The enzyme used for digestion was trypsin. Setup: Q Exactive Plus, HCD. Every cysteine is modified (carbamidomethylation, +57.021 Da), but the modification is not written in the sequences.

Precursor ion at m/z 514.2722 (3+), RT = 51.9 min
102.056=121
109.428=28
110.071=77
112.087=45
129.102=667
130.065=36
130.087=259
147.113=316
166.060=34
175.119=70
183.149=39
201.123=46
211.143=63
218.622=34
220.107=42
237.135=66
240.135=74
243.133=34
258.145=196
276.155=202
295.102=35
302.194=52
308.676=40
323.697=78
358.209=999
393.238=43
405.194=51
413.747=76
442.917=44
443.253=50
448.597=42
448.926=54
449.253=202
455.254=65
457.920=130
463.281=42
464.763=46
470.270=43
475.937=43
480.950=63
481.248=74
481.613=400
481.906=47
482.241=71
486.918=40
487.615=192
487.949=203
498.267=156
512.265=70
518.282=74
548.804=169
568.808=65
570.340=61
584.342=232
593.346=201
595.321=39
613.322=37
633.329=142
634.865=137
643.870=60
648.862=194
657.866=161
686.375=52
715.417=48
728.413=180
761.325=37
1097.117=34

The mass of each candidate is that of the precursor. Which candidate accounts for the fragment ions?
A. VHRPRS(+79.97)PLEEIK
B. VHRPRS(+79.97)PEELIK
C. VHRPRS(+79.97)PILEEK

Which one? C, VHRPRS(+79.97)PILEEK.

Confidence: 99%
Peak identities:
- 102.056: E immonium
- 110.071: H immonium
- 112.087: R-NH3 immonium
- 129.102: y1-H2O
- 130.087: y1-NH3
- 147.113: y1
- 183.149: int(PI-CO)
- 211.143: int(PI)
- 237.135: b2
- 243.133: int(LE)
- 258.145: y2-H2O
- 276.155: y2
- 323.697: b5++
- 358.209: b6-H3PO4++
- 393.238: b3
- 405.194: y3
- 463.281: b8-H3PO4++
- 481.248: y11+++
- 481.613: precursor-H3PO4+++
- 512.265: b8++
- 518.282: y4
- 568.808: b9++
- 584.342: b10-H3PO4++
- 633.329: b10++
- 648.862: b11-H3PO4++
- 715.417: b6-H3PO4
- 728.413: y6